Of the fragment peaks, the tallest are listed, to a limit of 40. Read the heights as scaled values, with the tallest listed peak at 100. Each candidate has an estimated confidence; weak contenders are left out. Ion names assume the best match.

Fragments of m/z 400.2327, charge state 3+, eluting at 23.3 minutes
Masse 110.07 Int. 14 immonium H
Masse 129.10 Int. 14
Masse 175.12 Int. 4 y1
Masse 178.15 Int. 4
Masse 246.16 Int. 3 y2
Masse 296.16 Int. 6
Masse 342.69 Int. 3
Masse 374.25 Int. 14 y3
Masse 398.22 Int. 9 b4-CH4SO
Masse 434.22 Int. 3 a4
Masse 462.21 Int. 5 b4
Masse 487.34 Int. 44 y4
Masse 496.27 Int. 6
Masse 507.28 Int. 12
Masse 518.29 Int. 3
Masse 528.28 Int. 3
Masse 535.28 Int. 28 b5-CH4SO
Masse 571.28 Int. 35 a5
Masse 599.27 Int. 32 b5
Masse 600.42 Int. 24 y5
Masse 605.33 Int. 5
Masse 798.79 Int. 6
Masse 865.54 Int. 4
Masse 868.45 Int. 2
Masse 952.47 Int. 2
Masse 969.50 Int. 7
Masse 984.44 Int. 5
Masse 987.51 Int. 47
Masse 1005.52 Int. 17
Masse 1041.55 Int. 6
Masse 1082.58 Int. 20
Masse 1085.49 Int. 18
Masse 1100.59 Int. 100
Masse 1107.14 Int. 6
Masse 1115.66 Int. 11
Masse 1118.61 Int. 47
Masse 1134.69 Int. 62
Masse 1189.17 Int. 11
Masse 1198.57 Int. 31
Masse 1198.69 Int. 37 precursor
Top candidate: RSM[Oxidation]AHILKAR
Confidence: very high, 99%
Elemental formula: C50H91N19O13S
Monoisotopic mass: 1197.6764 Da
Explained intensity: 35%
Bonds covered: 6 of 9
Protein match: Serine/threonine-protein kinase PLK2 (PLK2, Q9NYY3)
Location: 165-174
Taxon: Homo sapiens
Observed mass: 1197.676 Da
Residues whose order the peaks leave open: R1-A4

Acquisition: The specimen is from Homo sapiens. Sample details: strain: ECN90 beta-cell line; material: pancreatic beta cells; treatment: interferon-alpha; fraction: even HPLC fractions pool. Measurement was carried out with no protease digestion. The instrument in this experiment was Q Exactive HF.